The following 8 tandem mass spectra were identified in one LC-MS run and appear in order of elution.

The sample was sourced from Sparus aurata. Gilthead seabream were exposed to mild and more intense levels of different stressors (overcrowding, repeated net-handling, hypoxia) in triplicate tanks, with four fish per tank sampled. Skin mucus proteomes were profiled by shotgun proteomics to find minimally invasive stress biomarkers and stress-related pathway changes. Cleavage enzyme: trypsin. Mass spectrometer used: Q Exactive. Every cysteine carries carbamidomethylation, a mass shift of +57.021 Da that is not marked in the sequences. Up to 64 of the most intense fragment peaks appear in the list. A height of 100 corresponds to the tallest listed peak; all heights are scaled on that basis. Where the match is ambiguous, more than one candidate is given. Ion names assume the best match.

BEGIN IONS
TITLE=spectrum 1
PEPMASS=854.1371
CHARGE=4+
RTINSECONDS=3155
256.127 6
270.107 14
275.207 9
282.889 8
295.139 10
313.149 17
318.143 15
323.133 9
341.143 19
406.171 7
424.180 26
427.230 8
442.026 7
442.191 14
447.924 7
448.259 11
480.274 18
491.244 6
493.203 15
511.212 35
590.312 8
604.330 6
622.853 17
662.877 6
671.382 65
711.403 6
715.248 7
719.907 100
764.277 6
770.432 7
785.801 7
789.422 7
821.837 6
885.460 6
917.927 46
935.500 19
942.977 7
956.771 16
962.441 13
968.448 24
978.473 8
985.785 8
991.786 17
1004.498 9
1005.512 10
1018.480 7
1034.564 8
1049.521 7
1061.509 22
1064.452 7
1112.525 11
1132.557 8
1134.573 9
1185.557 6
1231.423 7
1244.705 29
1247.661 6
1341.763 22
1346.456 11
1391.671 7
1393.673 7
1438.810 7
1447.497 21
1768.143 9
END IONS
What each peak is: 270.107 [b3], 313.149 [a4], 323.133 [b4-H2O], 341.143 [b4], 424.180 [b5-H2O], 427.230 [int. PSGGK], 442.191 [b5], 447.924 [y12^3], 448.259 [y12^3 M+1], 480.274 [y13^3], 511.212 [b6-H2O], 622.853 [y11^2], 671.382 [y12^2], 719.907 [y13^2], 770.432 [y14^2], 885.460 [y16^2], 935.500 [y8], 942.977 [y17^2], 962.441 [y28^3], 1034.564 [y9], 1244.705 [y11], 1341.763 [y12], 1438.810 [y13]
Peptide: (-17.03)-QGTATSPSGGKGGDDDDDDDTPPPIVAPRPEHTK
P(correct): 0.90
Protein's organism: Sparus aurata; Residues the ladder does not order: Q1-T3, P7-D17, P24-I25, A27-K34

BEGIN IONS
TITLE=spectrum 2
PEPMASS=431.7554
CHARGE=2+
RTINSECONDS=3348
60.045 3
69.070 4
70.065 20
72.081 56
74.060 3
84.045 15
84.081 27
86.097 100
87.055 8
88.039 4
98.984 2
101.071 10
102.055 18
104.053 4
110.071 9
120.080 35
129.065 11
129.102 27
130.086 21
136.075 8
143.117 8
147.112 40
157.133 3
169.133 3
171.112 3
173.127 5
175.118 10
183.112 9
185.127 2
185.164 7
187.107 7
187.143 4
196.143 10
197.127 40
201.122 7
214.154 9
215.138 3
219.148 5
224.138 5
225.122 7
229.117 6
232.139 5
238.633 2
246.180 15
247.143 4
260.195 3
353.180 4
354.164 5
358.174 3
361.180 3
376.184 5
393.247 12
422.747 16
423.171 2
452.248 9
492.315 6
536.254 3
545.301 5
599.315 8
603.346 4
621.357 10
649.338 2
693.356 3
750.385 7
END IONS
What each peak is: 72.081 [imm V], 84.045 [imm E-H2O], 84.081 [imm K-NH3], 86.097 [imm L/I], 101.071 [a1], 102.055 [imm E], 120.080 [imm F], 129.102 [y1-H2O], 130.086 [y1-NH3], 147.112 [y1], 201.122 [int. EV-CO], 214.154 [a2], 219.148 [int. VF-CO], 224.138 [b2-H2O], 225.122 [b2-NH3], 229.117 [int. EV], 246.180 [y2], 247.143 [int. VF], 353.180 [b3-H2O], 354.164 [b3-NH3], 358.174 [int. EVF-H2O], 376.184 [int. EVF], 393.247 [y3], 422.747 [p-H2O^2], 452.248 [b4-H2O], 492.315 [y4], 599.315 [b5-H2O], 603.346 [y5-H2O], 621.357 [y5]
Peptide: QIEVFVK
P(correct): 0.99
Residues the ladder does not order: Q1-I2

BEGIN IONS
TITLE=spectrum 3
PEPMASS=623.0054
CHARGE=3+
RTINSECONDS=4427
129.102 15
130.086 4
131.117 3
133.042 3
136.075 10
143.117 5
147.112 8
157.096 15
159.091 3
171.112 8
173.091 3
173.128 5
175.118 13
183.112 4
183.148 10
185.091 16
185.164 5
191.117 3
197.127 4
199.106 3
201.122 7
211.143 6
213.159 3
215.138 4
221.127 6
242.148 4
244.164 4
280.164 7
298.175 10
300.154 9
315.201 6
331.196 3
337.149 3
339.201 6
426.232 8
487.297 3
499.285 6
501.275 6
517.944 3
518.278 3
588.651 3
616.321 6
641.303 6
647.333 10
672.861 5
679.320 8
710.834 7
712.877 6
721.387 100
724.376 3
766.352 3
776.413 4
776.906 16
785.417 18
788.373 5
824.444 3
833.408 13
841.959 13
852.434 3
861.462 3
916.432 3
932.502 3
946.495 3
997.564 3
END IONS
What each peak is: 157.096 [a2], 175.118 [y1], 183.148 [int. PL-CO], 185.091 [b2], 197.127 [int. LT-H2O], 211.143 [int. PL], 215.138 [int. LT], 242.148 [int. LQ], 280.164 [b3-H2O], 298.175 [b3], 339.201 [int. PLQ], 426.232 [b4], 501.275 [y8^2], 616.321 [y10^2], 672.861 [y11^2], 712.877 [y12-NH3^2], 721.387 [y12^2], 776.413 [y13-H2O^2], 776.906 [y13-NH3^2], 785.417 [y13^2], 841.959 [y14^2]
Peptide: SPLQPLTEAETQQLRR
P(correct): 0.90
Protein's organism: Sparus aurata; Residues the ladder does not order: S1-P2, T7-E8, A9-R15

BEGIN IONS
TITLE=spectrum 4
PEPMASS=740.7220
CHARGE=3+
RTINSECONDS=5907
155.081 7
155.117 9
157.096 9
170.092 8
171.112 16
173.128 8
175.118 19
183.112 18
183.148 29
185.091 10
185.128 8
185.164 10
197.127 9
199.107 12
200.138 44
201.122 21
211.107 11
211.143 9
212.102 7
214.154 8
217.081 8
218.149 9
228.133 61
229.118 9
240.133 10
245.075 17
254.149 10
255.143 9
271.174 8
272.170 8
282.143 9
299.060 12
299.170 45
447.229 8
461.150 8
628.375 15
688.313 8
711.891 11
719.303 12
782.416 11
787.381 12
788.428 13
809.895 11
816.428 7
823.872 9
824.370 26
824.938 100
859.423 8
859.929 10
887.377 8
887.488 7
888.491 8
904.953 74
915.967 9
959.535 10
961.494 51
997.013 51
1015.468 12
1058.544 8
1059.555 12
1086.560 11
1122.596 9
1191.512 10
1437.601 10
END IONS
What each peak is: 157.096 [int. GV], 175.118 [y1], 183.148 [int. PL-CO], 185.128 [int. LA], 200.138 [a2], 211.107 [b2-NH3], 211.143 [int. PL], 228.133 [b2], 255.143 [y2-NH3], 271.174 [y5^2], 272.170 [y2], 282.143 [b3-NH3], 299.170 [b3], 628.375 [y6], 711.891 [y13^2], 816.428 [y15-NH3^2], 824.938 [y15^2], 904.953 [y16^2], 961.494 [y17^2], 997.013 [y18^2]
Peptide: NLALCPENQAPLRDSGVIPR
P(correct): 0.90
Protein's organism: Sparus aurata; Residues the ladder does not order: N1-L2, P6-E7, N8-D14, G16-I18

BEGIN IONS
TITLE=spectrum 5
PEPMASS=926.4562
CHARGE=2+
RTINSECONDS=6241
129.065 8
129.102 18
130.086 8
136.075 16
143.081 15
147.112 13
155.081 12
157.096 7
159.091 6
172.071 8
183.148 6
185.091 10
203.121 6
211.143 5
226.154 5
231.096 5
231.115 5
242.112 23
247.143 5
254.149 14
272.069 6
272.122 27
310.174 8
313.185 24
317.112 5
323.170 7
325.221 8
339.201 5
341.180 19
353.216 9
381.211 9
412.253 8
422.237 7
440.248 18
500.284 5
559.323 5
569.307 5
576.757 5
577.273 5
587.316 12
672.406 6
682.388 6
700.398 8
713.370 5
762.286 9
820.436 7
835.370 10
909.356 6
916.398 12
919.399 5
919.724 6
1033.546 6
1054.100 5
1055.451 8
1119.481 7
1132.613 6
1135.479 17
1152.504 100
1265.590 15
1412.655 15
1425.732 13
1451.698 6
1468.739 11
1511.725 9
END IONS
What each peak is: 129.102 [y1-H2O], 130.086 [y1-NH3], 136.075 [imm Y], 147.112 [y1], 155.081 [int. PG], 157.096 [a2], 172.071 [int. NG], 183.148 [int. LP-CO], 185.091 [b2], 211.143 [int. LP], 242.112 [b3], 247.143 [int. VF], 254.149 [int. PGV], 313.185 [a4], 323.170 [b4-H2O], 341.180 [b4], 353.216 [int. PGVV], 412.253 [a5], 422.237 [b5-H2O], 440.248 [b5], 500.284 [int. PGVVF], 559.323 [a6], 569.307 [b6-H2O], 576.757 [y11^2], 577.273 [y5], 587.316 [b6], 672.406 [a7], 682.388 [b7-H2O], 700.398 [b7], 835.370 [y8], 1055.451 [y10], 1135.479 [y11-NH3], 1152.504 [y11], 1265.590 [y12], 1412.655 [y13], 1511.725 [y14]
Peptide: SPGVVFLPGYGSNMNGQK
P(correct): 0.99
Protein's organism: Sparus aurata; Residues the ladder does not order: S1-P2, G9-Y10, G11-N13, M14-Q17

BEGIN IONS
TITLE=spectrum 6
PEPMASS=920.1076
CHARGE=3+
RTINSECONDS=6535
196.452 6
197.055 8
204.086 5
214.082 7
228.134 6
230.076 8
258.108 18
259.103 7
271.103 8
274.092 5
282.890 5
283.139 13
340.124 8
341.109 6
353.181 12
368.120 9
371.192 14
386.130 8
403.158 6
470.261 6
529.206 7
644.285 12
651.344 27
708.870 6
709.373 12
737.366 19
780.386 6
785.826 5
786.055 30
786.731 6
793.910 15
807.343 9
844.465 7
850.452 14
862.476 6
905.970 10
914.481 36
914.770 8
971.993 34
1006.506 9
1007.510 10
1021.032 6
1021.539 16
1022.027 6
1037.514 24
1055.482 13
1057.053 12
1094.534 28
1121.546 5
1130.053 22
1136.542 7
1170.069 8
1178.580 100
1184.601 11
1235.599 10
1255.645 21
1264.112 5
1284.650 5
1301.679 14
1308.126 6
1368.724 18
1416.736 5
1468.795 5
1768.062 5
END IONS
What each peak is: 214.082 [b3-H2O], 230.076 [int. GDG], 259.103 [int. SGN], 271.103 [b4-H2O], 283.139 [int. NPA], 386.130 [b5-NH3], 403.158 [b5], 470.261 [int. DQLL], 529.206 [int. PANMD], 651.344 [y12^2], 737.366 [y14^2], 793.910 [y15^2], 844.465 [y7], 850.452 [y16^2], 905.970 [y17-NH3^2], 914.481 [y17^2], 971.993 [y18^2], 1037.514 [y19^2], 1094.534 [y20^2], 1121.546 [y21-NH3^2], 1130.053 [y21^2], 1170.069 [y22-NH3^2], 1178.580 [y22^2], 1235.599 [y23^2], 1264.112 [y24^2], 1284.650 [y12-NH3], 1301.679 [y12]
Peptide: GSSGNPANMDQLLGDGSLAESTPLRDR
P(correct): 0.99
Protein's organism: Sparus aurata; Residues the ladder does not order: G1-S3, G14-D15, G16-E20, S21-R27

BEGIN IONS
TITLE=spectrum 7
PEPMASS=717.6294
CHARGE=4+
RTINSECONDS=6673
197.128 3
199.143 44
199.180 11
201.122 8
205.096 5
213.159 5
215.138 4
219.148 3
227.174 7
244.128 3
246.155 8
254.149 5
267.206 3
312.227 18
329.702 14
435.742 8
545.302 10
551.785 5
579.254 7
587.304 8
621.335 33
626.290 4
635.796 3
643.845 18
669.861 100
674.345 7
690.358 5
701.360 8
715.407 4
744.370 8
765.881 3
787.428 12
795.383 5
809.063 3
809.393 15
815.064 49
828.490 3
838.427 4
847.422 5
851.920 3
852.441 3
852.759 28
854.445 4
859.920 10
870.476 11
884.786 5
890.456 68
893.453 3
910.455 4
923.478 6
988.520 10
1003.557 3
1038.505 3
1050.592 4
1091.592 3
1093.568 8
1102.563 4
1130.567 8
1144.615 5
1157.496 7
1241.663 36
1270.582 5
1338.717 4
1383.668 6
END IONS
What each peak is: 199.143 [b2], 199.180 [int. IL-CO], 201.122 [int. VT], 213.159 [int. VI], 227.174 [int. IL], 312.227 [b3], 329.702 [y5^2], 435.742 [y7^2], 551.785 [y9^2], 587.304 [y10^2], 626.290 [int. PDRQE], 643.845 [y11^2], 701.360 [y12^2], 744.370 [y19^3], 765.881 [y13^2], 809.393 [y14^2], 815.064 [y21^3], 852.759 [y22^3], 859.920 [y15^2], 870.476 [y7], 890.456 [y23^3], 923.478 [y24^3], 1050.592 [b9], 1102.563 [y9]
Peptide: VVILPDRQEVTSEDLATMPDVVRER
P(correct): 0.99
Protein's organism: Sparus aurata; Residues the ladder does not order: P5-D6, R7-E9, T17-M18, P19-D20, V21-R25
Probable co-eluting peptide: PPPGVCLNILEAR, 2+, precursor 718.39. Ions: 246.155 [y2], 715.407 [y6], 828.490 [y7], 988.520 [y8], 1144.615 [y10], 1241.663 [y11], 1338.717 [y12]

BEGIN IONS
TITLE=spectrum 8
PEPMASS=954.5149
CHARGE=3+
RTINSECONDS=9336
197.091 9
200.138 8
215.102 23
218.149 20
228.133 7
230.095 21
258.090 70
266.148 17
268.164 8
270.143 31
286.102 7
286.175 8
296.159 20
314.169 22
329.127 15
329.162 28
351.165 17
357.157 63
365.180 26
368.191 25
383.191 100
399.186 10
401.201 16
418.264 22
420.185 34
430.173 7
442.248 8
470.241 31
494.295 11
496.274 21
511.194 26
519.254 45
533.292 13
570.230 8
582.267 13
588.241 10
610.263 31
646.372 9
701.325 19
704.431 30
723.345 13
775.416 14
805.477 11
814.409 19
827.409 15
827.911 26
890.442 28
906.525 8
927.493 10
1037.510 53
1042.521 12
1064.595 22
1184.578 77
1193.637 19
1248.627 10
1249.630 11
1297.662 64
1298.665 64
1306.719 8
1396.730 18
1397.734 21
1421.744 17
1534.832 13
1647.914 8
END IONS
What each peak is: 197.091 [b2-H2O], 215.102 [b2], 286.175 [a3], 296.159 [b3-H2O], 314.169 [b3], 329.127 [int. PAC], 383.191 [b4-H2O], 401.201 [b4], 430.173 [int. PACT], 494.295 [y4], 496.274 [b5-H2O], 588.241 [int. PACTSA], 704.431 [y6], 805.477 [y7], 906.525 [y8], 1064.595 [y10], 1193.637 [y11], 1306.719 [y12], 1421.744 [y13], 1534.832 [y14], 1647.914 [y15]
Peptide: (+42.01)-ATVSIPACTSALLLDIEGTTTPITFVK
P(correct): 0.99
Protein's organism: Sparus aurata; Residues the ladder does not order: A1-T2, I5-L12, G18-T19, P22-I23, T24-K27